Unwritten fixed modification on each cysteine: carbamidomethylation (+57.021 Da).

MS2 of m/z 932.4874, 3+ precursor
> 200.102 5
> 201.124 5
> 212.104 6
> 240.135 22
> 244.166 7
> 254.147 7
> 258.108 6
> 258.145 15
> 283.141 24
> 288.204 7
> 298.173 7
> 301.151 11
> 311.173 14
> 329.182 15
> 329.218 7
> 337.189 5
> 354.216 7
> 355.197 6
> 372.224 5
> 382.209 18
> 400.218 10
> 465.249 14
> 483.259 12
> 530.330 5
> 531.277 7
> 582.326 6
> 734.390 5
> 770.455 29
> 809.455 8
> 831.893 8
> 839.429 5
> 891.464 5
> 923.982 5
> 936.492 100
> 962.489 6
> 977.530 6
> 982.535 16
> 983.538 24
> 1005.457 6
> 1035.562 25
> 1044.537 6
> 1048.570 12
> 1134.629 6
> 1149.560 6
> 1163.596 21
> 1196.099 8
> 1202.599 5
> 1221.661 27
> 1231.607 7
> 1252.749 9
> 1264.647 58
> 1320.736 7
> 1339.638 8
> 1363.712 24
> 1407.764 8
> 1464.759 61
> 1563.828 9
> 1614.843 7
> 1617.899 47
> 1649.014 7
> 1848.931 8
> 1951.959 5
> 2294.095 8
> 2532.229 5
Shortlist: {"VSAVAADDATNYPLSVSVVPGHDLEIR": "90%"}
PTMs: none; Chemical formula: C122H195N33O42; Monoisotopic mass: 2794.4137 Da; Precursor mass error: +9.5 ppm; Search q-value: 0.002; Observed mass: 2794.440 Da; Residues whose order the peaks leave open: V1-A3, V4-Y12, P13-L14, P20-D23, L24-E25, I26-R27
Labelled peaks:
> 200.102 5 ?
> 201.124 5 ?
> 212.104 6 ?
> 240.135 22 b3-H2O
> 244.166 7 ?
> 254.147 7 ?
> 258.108 6 int. AAD
> 258.145 15 b3
> 283.141 24 ?
> 288.204 7 y2
> 298.173 7 ?
> 301.151 11 ?
> 311.173 14 ?
> 329.182 15 int. SAVA
> 329.218 7 ?
> 337.189 5 ?
> 354.216 7 ?
> 355.197 6 ?
> 372.224 5 ?
> 382.209 18 ?
> 400.218 10 y3-NH3
> 465.249 14 ?
> 483.259 12 ?
> 530.330 5 y4
> 531.277 7 ?
> 582.326 6 ?
> 734.390 5 ?
> 770.455 29 ?
> 809.455 8 y15²⁺
> 831.893 8 ?
> 839.429 5 ?
> 891.464 5 ?
> 923.982 5 ?
> 936.492 100 y8
> 962.489 6 ?
> 977.530 6 ?
> 982.535 16 ?
> 983.538 24 ?
> 1005.457 6 ?
> 1035.562 25 y9
> 1044.537 6 ?
> 1048.570 12 ?
> 1134.629 6 y10
> 1149.560 6 ?
> 1163.596 21 ?
> 1196.099 8 ?
> 1202.599 5 ?
> 1221.661 27 y11
> 1231.607 7 ?
> 1252.749 9 ?
> 1264.647 58 ?
> 1320.736 7 y12
> 1339.638 8 ?
> 1363.712 24 ?
> 1407.764 8 y13
> 1464.759 61 ?
> 1563.828 9 ?
> 1614.843 7 ?
> 1617.899 47 y15
> 1649.014 7 ?
> 1848.931 8 ?
> 1951.959 5 ?
> 2294.095 8 ?
> 2532.229 5 ?

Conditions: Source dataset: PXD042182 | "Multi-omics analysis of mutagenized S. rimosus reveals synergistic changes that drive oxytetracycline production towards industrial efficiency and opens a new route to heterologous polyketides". Derived from Streptomyces rimosus subsp. rimosus. The peptides result from digestion with trypsin. Source instrument: Q Exactive HF. Note that fragments of known charge are reported as if singly charged.